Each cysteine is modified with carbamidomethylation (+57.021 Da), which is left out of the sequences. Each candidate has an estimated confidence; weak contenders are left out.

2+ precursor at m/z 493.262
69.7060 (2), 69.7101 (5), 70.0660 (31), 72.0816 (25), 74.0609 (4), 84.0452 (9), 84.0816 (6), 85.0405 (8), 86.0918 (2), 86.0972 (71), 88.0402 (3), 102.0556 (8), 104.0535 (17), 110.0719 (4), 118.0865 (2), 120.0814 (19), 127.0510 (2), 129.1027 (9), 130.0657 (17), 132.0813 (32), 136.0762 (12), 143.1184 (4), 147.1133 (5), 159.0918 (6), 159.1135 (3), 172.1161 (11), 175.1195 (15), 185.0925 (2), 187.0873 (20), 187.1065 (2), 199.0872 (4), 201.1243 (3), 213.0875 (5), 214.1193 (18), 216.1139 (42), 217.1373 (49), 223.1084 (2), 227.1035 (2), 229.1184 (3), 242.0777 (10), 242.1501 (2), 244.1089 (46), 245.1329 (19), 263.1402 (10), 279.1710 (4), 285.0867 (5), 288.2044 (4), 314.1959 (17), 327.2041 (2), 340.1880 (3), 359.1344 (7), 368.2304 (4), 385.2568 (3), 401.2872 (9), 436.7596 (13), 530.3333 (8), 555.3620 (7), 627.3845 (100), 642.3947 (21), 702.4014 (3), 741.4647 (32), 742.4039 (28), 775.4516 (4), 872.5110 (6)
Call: GWDPEIIR, almost certain
PTMs: none
Monoisotopic mass: 984.5029 Da
Cleavages seen: 6 of 7
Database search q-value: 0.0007
Protein's organism: Nematostella vectensis
Neutral mass: 984.509 Da
Residues whose order the peaks leave open: G1-W2
Fragment annotation:
70.0660  P immonium
84.0452  E-H2O immonium
86.0972  L/I immonium
88.0402  D immonium
102.0556  E immonium
159.0918  W immonium
175.1195  y1+
185.0925  DP-CO internal
213.0875  DP internal
216.1139  a2+
227.1035  PE internal
244.1089  b2+
288.2044  y2+
314.1959  y5++
340.1880  PEI internal
359.1344  b3+
401.2872  y3+
530.3333  y4+
627.3845  y5+
742.4039  y6+

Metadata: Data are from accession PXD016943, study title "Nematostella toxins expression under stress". The specimen is from Nematostella vectensis. enzyme=trypsin. Measured on Q Exactive (HCD).